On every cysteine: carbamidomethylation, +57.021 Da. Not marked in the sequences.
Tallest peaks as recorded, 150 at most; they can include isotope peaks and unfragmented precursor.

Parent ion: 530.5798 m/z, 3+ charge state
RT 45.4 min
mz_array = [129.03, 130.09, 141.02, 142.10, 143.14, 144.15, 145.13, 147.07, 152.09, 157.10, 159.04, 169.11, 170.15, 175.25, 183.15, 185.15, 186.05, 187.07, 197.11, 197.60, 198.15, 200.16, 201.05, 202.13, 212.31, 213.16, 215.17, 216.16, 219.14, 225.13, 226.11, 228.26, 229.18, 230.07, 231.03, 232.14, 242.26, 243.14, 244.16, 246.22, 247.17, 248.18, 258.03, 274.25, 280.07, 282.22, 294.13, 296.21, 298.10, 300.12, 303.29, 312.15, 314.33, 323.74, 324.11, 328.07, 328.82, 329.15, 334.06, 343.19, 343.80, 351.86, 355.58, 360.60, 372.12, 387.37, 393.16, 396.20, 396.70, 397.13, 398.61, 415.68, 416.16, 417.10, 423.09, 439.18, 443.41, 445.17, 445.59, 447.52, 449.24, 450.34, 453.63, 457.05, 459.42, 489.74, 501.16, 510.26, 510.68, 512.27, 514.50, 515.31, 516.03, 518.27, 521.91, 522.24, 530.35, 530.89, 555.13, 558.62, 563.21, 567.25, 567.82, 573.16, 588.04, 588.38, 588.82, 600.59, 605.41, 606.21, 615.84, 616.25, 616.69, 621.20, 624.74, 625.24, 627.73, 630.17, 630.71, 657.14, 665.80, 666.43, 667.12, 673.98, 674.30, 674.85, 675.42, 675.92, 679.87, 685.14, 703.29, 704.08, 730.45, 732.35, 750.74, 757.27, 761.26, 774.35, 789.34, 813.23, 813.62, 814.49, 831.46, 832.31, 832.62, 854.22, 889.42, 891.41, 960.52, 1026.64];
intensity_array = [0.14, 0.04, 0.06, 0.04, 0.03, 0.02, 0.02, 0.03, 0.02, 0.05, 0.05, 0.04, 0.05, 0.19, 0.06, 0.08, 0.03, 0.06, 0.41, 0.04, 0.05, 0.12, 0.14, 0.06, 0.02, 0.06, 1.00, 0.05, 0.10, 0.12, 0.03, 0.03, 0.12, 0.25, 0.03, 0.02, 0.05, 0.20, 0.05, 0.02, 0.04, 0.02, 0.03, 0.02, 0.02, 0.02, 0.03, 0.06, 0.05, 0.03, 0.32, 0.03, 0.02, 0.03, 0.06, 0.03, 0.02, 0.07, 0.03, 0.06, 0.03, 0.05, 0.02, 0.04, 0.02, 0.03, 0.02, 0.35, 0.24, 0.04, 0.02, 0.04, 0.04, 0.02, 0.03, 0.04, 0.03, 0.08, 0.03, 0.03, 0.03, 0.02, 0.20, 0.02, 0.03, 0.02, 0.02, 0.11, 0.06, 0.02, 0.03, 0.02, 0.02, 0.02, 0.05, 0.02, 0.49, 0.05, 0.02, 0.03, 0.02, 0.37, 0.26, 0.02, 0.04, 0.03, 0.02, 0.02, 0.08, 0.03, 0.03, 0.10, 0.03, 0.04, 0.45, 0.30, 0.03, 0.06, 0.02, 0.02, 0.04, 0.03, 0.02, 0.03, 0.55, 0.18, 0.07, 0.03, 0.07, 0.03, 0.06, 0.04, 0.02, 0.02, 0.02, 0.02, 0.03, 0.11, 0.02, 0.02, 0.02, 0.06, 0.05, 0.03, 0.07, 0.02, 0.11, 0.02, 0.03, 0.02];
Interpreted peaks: 175.25 y(1); 605.41 y(4); 396.20 y(6)^2; 453.63 y(7)^2; 510.26 y(8)^2; 567.25 y(9)^2; 624.74 y(10)^2; 674.30 y(11)^2; 243.14 b(2); 229.18 b(4)^2; 774.35 y(6)-NH3; 889.42 y(7)-NH3; 225.13 b(2)-H2O; 215.17 a(2); 303.29 y(4)^2 or y(7)^3; 616.25 y(10)-NH3^2 or y(10)-H2O^2; 606.21 y(4) M+1
Suggested sequence: ELVDNIDADCNRR
Chance of being right: 99%
Modifications: only the fixed ones | Calculated monoisotopic mass: 1588.7264 Da | Error: -5.5 ppm | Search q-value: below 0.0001 | Source protein: Uncharacterized protein (AB1Y20_009044, A0AB34JZM0) | Organism: Prymnesium parvum | Measured neutral mass: 1588.718 Da | Residues whose order the peaks leave open: E1-L2, A8-D9, C10-R12

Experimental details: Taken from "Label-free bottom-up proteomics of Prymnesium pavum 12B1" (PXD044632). Origin (species): Prymnesium parvum. Sample details: strain: 12B1; material: lyophilized cell pellet; extract: tryptic peptides (urea/SDS lysate). Protease used: trypsin. The instrument in this experiment was Orbitrap Fusion; ions were fragmented by HCD. The fragment scans are low resolution (about ±0.5 m/z).